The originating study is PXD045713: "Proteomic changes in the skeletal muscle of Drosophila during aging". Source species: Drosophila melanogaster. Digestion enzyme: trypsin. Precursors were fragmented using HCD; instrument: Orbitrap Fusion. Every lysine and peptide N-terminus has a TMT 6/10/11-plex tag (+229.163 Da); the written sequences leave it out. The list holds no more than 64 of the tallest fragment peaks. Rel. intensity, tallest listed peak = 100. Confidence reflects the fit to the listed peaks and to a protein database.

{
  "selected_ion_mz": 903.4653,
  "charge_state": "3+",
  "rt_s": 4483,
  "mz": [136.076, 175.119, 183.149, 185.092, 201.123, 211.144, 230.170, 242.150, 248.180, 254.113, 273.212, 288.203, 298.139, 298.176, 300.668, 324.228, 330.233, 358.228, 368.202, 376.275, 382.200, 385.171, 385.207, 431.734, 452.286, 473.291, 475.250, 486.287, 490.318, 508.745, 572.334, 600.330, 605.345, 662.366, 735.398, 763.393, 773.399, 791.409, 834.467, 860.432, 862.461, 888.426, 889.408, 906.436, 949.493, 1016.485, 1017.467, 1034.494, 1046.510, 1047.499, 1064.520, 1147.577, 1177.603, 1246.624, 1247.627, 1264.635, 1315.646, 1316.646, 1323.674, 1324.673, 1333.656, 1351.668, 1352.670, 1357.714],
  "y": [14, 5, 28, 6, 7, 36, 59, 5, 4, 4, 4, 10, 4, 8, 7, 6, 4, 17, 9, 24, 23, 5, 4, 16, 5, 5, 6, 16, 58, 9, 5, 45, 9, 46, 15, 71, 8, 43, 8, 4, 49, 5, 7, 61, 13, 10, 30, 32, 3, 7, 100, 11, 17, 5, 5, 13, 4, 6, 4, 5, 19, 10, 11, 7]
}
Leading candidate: QQNYVSDISSPLIQDEGDNK (0.99)
Chemical formula: C110[13C]8H188N28[15N]2O42; Calculated mass: 2707.3706 Da; Bonds covered: 18 of 19; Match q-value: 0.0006
Marked peaks: 376.275 = y1, 490.318 = y2, 605.345 = y3, 662.366 = y4, 791.409 = y5, 906.436 = y6, 1034.494 = y7, 1147.577 = y8, 1357.714 = y10, 358.228 = b1, 486.287 = b2, 600.330 = b3, 763.393 = b4, 862.461 = b5, 949.493 = b6, 1064.520 = b7, 1177.603 = b8, 1264.635 = b9, 1351.668 = b10, 473.291 = y2-NH3, 773.399 = y5-H2O, 888.426 = y6-H2O, 889.408 = y6-NH3, 1016.485 = y7-H2O, 1017.467 = y7-NH3, 508.745 = y7-H2O++, 1046.510 = b7-H2O, 1047.499 = b7-NH3, 1246.624 = b9-H2O, 1333.656 = b10-H2O, 330.233 = a1, 572.334 = a3, 735.398 = a4, 834.467 = a5, 1323.674 = a10, 183.149 = int. PL-CO, 185.092 = int. SP, 201.123 = int. IS, 211.144 = int. PL, 242.150 = int. IQ, 298.176 = int. SPL, 324.228 = int. PLI, 385.207 = int. ISSP, 452.286 = int. PLIQ, 136.076 = immonium Y, 230.170 = cleaved tag, 1247.627 = b9-H2O isotope, 1324.673 = a10 isotope, 1352.670 = b10 isotope